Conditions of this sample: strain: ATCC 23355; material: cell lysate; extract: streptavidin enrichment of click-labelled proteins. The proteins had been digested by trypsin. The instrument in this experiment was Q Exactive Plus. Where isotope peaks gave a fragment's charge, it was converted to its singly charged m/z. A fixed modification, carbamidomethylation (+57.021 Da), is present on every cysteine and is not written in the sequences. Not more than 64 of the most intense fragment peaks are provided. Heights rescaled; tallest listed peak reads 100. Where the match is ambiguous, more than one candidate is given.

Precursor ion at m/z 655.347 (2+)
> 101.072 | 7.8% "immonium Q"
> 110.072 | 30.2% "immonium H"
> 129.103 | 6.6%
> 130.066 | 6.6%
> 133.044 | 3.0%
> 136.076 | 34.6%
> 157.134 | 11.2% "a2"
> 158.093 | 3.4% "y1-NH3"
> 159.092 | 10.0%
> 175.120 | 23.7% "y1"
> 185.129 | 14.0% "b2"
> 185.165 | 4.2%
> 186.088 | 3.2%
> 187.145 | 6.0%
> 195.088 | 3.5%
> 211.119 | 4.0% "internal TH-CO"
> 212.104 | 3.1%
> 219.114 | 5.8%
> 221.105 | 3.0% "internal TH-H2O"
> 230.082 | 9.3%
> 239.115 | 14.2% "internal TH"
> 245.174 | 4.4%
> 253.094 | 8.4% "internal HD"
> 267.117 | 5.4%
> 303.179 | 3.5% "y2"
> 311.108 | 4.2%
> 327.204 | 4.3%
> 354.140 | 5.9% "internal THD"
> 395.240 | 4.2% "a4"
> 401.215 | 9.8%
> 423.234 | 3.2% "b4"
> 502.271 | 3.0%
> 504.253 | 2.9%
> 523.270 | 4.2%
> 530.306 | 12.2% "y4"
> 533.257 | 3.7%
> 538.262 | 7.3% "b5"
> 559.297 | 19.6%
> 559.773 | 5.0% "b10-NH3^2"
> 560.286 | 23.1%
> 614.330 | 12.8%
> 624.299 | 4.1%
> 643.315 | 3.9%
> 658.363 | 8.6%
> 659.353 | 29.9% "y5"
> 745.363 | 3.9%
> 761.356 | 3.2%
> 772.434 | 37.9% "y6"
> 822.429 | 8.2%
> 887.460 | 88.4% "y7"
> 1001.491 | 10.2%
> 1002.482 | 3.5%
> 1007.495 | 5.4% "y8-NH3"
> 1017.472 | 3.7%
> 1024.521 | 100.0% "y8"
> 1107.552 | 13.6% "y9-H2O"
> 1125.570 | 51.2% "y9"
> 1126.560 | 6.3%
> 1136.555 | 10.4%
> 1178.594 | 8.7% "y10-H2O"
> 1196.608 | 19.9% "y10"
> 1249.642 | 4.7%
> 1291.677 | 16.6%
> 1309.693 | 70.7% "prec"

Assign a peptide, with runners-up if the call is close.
{"IATHDLENLQR": "almost certain, 99%"}